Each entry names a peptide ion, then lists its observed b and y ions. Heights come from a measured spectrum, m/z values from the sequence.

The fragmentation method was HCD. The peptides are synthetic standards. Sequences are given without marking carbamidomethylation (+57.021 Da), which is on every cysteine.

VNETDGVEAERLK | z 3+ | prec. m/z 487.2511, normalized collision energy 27
147.113 30 y1
214.119 180 b2
260.197 10 y2
308.692 20 y5^2
343.161 40 b3
373.214 50 y6^2
416.298 40 y3
422.748 20 y7^2
451.259 180 y8^2
508.772 240 y9^2
545.341 50 y4
559.296 370 y10^2
616.257 30 b6
616.378 140 y5
623.817 679 y11^2
680.839 999 y12^2
745.420 220 y6
844.489 20 y7
901.510 70 y8
1016.537 50 y9
1117.585 40 y10

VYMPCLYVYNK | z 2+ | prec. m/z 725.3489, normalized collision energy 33
147.113 50 y1
261.156 110 y2
263.139 999 b2
394.180 20 b3
424.219 170 y3
480.236 20 y7^2
523.287 130 y4
528.763 500 y8^2
594.283 90 y9^2
686.351 140 y5
764.347 50 b6
799.435 120 y6
927.410 20 b7
959.466 120 y7
1056.518 619 y8
1187.559 120 y9
1350.622 20 y10

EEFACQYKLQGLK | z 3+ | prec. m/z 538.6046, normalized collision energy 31
147.113 110 y1
259.092 80 b2
260.197 30 y2
317.218 80 y3
343.732 30 y6^2
425.263 40 y7^2
445.277 50 y4
489.293 60 y8^2
558.361 120 y5
569.308 829 y9^2
604.826 999 y10^2
678.361 679 y11^2
686.456 100 y6
742.882 40 y12^2
849.519 140 y7
977.578 90 y8
1137.609 40 y9

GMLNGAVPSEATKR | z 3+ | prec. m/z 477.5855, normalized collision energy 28
175.119 60 y1
189.069 190 b2
302.153 40 b3
394.717 569 y7^2
444.251 170 y8^2
475.299 20 y4
479.769 20 y9^2
508.280 210 y10^2
565.302 280 y11^2
604.341 20 y5
621.844 190 y12^2
691.373 50 y6
788.426 999 y7
887.495 90 y8

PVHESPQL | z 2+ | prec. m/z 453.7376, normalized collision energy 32
132.102 320 y1
197.128 50 b2
232.119 30 b4^2
260.160 40 y2
275.635 270 b5^2
324.161 380 b6^2
334.187 180 b3
357.213 80 y3
388.190 60 b7^2
444.245 20 y4
463.230 220 b4
550.262 999 b5
647.315 140 b6
775.373 180 b7

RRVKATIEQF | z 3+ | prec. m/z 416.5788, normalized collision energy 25
166.086 380 y1
294.145 30 y2
356.732 40 b6^2
413.275 430 b7^2
477.796 999 b8^2
541.825 689 b9^2

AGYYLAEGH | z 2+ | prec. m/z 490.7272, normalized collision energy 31
129.066 60 b2
156.077 999 y1
213.098 380 y2
292.129 280 b3
342.141 210 y3
345.166 20 y6^2
413.178 539 y4
426.698 10 y7^2
455.193 40 b4
526.262 619 y5
689.325 440 y6
852.389 50 y7
909.410 70 y8